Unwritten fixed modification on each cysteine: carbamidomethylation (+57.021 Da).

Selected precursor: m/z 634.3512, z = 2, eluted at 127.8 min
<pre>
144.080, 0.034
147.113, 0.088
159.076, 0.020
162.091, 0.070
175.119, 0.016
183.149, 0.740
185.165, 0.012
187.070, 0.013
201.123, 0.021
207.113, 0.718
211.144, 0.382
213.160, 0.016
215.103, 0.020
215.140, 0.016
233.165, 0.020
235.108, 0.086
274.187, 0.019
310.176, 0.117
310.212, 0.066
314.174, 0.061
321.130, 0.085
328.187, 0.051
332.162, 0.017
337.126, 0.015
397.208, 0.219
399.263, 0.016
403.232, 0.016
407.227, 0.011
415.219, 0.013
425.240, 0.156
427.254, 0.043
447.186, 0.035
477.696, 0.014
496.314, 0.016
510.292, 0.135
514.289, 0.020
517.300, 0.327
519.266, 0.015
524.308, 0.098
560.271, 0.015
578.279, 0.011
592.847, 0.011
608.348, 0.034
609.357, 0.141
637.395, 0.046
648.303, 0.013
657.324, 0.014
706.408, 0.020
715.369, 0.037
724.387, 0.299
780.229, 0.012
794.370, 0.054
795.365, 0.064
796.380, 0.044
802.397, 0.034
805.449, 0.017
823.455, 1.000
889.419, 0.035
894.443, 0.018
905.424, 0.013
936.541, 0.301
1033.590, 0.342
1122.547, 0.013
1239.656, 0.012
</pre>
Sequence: SFPIVDVLSYK [99%]
PTMs: none | Molecular formula: C61H94N12O17 | Protein: LPS biosynthesis protein WbpG (wbpG, Q6MME4) | Observed mass: 1266.688 Da
Annotation:
<pre>
144.080, 0.034 (unknown)
147.113, 0.088 (y1)
159.076, 0.020 (unknown)
162.091, 0.070 (unknown)
175.119, 0.016 (unknown)
183.149, 0.740 (internal-PI-CO)
185.165, 0.012 (internal-IV-CO)
187.070, 0.013 (unknown)
201.123, 0.021 (internal-LS)
207.113, 0.718 (a2)
211.144, 0.382 (internal-PI)
213.160, 0.016 (internal-IV)
215.103, 0.020 (internal-VD)
215.140, 0.016 (unknown)
233.165, 0.020 (unknown)
235.108, 0.086 (b2)
274.187, 0.019 (unknown)
310.176, 0.117 (y2)
310.212, 0.066 (internal-PIV)
314.174, 0.061 (internal-VDV)
321.130, 0.085 (unknown)
328.187, 0.051 (internal-IVD)
332.162, 0.017 (b3)
337.126, 0.015 (unknown)
397.208, 0.219 (y3)
399.263, 0.016 (unknown)
403.232, 0.016 (unknown)
407.227, 0.011 (unknown)
415.219, 0.013 (internal-DVLS)
425.240, 0.156 (internal-PIVD)
427.254, 0.043 (internal-IVDV)
447.186, 0.035 (unknown)
477.696, 0.014 (unknown)
496.314, 0.016 (unknown)
510.292, 0.135 (y4)
514.289, 0.020 (unknown)
517.300, 0.327 (y9²⁺)
519.266, 0.015 (unknown)
524.308, 0.098 (internal-PIVDV)
560.271, 0.015 (unknown)
578.279, 0.011 (unknown)
592.847, 0.011 (unknown)
608.348, 0.034 (unknown)
609.357, 0.141 (y5)
637.395, 0.046 (internal-PIVDVL)
648.303, 0.013 (unknown)
657.324, 0.014 (unknown)
706.408, 0.020 (unknown)
715.369, 0.037 (unknown)
724.387, 0.299 (y6)
780.229, 0.012 (unknown)
794.370, 0.054 (unknown)
795.365, 0.064 (unknown)
796.380, 0.044 (unknown)
802.397, 0.034 (unknown)
805.449, 0.017 (y7-H2O)
823.455, 1.000 (y7)
889.419, 0.035 (unknown)
894.443, 0.018 (unknown)
905.424, 0.013 (unknown)
936.541, 0.301 (y8)
1033.590, 0.342 (y9)
1122.547, 0.013 (unknown)
1239.656, 0.012 (unknown)
</pre>

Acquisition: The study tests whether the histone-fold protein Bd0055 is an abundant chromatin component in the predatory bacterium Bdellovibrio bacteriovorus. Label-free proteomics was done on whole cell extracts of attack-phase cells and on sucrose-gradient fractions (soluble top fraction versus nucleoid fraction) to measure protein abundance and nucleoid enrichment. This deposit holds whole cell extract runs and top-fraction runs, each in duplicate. Sample conditions: organism: Bdellovibrio bacteriovorus; material: cells; extract: whole cell extract; method: Q Exactive, HCD, 120 min gradient. The proteins had been digested by trypsin. Fragmentation method: HCD.